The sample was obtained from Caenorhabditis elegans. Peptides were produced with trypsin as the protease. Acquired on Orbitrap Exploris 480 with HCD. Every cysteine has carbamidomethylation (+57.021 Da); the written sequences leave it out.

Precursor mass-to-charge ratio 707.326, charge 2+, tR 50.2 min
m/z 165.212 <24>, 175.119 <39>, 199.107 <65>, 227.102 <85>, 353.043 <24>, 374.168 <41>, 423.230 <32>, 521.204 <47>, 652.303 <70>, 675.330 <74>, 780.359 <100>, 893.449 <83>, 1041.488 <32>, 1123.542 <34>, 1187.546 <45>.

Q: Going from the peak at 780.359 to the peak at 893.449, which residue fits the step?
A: A residue mass of 113.084, that of leucine or isoleucine (L/I), matches the observed gap of 113.090.

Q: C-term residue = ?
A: The residue is arginine (R).

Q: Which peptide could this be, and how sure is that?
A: PEFM(ox)IQGGDFTR (high)

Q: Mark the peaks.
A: y(7) (780.359), b(2) (227.102), y(8) (893.449), y(6) (652.303), a(2) (199.107), b(4) (521.204), y(10) (1187.546), b(3) (374.168), y(1) (175.119), y(10)-64 (1123.542), y(3) (423.230)